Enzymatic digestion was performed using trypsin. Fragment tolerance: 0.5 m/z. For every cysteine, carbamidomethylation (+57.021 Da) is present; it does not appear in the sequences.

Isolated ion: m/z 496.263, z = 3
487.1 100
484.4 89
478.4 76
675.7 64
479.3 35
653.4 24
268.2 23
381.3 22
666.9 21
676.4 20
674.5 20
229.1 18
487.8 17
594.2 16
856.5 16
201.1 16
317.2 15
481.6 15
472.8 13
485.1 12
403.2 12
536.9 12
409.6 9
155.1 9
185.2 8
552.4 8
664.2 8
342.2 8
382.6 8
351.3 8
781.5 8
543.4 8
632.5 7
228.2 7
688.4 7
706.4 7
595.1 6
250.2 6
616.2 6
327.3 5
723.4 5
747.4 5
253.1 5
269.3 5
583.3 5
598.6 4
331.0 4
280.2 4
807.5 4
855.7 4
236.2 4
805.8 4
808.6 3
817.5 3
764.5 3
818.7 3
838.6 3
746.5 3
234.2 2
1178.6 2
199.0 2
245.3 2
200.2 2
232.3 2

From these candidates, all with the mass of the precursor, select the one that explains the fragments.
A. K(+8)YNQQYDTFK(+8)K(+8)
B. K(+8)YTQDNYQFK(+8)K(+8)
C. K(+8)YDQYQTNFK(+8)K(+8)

Option C. Per candidate, the matched b and y ions number 10 for A, 8 for B and 13 for C.

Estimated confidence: 0.99
Fragment annotation: y1 = 155.1 | y5++ = 327.3 | y7++ = 472.8 | y8++ = 536.9 | b4 = 543.4 | y4 = 552.4 | y9++ = 594.2 | y5 = 653.4 | b10++ or y10-H2O++ = 666.9 | y10++ = 675.7 | b5-H2O = 688.4 | b5 = 706.4 | y6 = 781.5 | b9-H2O = 1178.6